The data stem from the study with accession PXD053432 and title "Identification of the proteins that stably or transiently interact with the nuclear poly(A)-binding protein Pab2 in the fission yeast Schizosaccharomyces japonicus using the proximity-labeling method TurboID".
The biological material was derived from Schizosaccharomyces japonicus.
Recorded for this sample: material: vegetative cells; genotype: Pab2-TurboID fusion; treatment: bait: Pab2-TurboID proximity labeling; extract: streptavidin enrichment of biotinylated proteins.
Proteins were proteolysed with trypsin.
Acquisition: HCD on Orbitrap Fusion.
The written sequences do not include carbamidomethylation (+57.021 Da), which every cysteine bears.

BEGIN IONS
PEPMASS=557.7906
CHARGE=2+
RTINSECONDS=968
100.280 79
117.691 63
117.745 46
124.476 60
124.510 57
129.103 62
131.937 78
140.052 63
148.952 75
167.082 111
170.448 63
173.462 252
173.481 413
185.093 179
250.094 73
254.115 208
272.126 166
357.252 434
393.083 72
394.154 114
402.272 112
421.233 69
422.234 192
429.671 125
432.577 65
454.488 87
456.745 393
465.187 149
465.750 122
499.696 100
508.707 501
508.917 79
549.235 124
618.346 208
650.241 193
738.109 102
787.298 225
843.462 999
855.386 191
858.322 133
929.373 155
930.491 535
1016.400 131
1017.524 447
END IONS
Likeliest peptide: PSSPQSEAAIK (confidence 99%)
PTMs: none
Monoisotopic mass: 1113.5666 Da
Precursor error: +0.0 ppm
Explained intensity: 48%
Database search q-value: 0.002
Protein: Translation initiation factor eIF4G (tif471, B6JZC5)
Residues: 688-698
Species: Schizosaccharomyces japonicus
Order not shown by the fragments: P4-Q5, S6-E7, I10-K11
Labelled peaks: y(4) = 402.272, y(6) = 618.346, y(8) = 843.462, y(8)^2+ = 422.234, y(9) = 930.491, y(9)^2+ = 465.750, y(10) = 1017.524, b(2) = 185.093, b(3) = 272.126, b(9) = 855.386, y(1)-18 = 129.103, y(9)-18^2+ = 456.745, b(2)-18 = 167.082, b(3)-18 = 254.115